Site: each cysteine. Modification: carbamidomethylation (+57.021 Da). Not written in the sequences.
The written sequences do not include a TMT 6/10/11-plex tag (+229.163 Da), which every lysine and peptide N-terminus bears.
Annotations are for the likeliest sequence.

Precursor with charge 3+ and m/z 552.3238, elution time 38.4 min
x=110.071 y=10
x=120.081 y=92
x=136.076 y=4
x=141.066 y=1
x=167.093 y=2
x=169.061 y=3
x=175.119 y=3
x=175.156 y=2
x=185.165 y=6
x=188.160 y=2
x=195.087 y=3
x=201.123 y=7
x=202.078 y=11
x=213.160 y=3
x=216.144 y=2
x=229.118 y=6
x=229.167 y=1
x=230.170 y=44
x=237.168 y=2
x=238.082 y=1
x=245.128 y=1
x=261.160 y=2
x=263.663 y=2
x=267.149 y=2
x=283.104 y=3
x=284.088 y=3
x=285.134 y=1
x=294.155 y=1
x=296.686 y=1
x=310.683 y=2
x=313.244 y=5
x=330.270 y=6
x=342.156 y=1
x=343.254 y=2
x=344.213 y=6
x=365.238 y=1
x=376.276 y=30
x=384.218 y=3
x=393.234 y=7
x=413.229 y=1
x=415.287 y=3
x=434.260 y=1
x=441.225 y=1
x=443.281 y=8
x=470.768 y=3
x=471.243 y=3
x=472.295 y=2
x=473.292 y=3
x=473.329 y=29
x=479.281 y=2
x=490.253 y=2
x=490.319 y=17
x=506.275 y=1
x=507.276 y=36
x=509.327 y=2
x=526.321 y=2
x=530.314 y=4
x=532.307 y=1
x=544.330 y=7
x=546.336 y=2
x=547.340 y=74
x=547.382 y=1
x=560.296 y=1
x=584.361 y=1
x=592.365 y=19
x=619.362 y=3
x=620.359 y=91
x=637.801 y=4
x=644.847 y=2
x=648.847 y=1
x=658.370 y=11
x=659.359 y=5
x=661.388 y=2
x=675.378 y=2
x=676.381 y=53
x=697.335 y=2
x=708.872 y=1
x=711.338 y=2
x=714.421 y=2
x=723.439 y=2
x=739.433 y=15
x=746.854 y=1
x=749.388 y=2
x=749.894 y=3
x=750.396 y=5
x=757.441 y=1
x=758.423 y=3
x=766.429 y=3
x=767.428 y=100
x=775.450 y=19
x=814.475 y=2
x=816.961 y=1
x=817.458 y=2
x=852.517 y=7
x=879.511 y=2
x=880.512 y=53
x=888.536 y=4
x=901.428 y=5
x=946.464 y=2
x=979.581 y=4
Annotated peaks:
376.276 → y1 +K
490.319 → y2 +N
547.340 → y3 +G
676.381 → y4 +E
775.450 → y5 +V
888.536 → y6 +L
393.234 → b1 +Y
507.276 → b2 +N
620.359 → b3 +L
767.428 → b4 +F
880.512 → b5 +L
979.581 → b6 +V
473.292 → y2-NH3
530.314 → y3-NH3
658.370 → y4-H2O
659.359 → y4-NH3
757.441 → y5-H2O
758.423 → y5-NH3
490.253 → b2-NH3
750.396 → b4-NH3
365.238 → a1
479.281 → a2
592.365 → a3
739.433 → a4
852.517 → a5
185.165 → internal LV-CO
201.123 → internal VE-CO
213.160 → internal LV
229.118 → internal VE
261.160 → internal LF
120.081 → imm F
136.076 → imm Y
230.170 → intact tag
Top candidate: YNLFLVEGNK 99%
Modified residues: only the fixed ones | Monoisotopic mass: 1653.9496 Da | Matched intensity: 79% | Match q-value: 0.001 | Residues the ladder does not order: none

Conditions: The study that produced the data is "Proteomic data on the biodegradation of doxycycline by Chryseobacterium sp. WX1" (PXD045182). Biological source: Chryseobacterium sp. P567. Enzyme: trypsin. The instrument was Orbitrap Exploris 480, and the fragmentation method was HCD.